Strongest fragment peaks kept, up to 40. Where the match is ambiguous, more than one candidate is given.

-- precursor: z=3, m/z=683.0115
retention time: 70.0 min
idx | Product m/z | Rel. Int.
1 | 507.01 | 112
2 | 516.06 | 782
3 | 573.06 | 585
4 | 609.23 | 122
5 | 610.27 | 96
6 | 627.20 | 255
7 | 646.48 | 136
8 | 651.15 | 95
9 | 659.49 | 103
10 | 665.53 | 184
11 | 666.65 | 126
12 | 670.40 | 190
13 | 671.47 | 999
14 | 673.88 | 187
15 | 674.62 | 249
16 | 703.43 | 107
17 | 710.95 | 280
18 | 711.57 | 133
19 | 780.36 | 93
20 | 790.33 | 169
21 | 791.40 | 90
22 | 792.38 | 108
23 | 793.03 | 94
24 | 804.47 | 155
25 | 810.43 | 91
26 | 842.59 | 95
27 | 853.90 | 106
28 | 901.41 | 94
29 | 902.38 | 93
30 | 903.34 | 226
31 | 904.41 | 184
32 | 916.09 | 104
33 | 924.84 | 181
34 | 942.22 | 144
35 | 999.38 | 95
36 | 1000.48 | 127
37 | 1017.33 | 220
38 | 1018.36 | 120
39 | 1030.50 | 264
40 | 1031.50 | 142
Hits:
1. AQTYYYINPETGWITVK [firm, 99%]
PTMs: none
Precursor error: +1.4 ppm
Cleavages seen: 9 of 16
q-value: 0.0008
Protein match: Protocadherin Fat 4 (CGI_10011029, K1QB61)
Position in protein: 2574-2590
Protein's organism: Magallana gigas
Annotated peaks:
- 516.06: y9(2+)
- 573.06: y10(2+)
- 710.95: y12(2+)
- 1030.50: y9
- 627.20: b5
- 903.34: b7
- 1017.33: b8
- 790.33: b6
- 804.47: y7
- 1031.50: y9 isotope
- 646.48: y5
- 609.23: b5-H2O
- 1018.36: b8 isotope
- 792.38: y13(2+)
- 703.43: y6
- 999.38: b8-H2O
- 901.41: b15(2+)
- 791.40: b6 isotope

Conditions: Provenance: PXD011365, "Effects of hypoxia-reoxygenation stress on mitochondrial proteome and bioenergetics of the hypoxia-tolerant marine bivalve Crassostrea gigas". Sample species: Magallana gigas. Conditions of this sample: material: gill mitochondria. Proteolytic enzyme: trypsin. The technique used to fragment the peptides was CID. Fragment masses are of low resolution, good to about 0.5 m/z.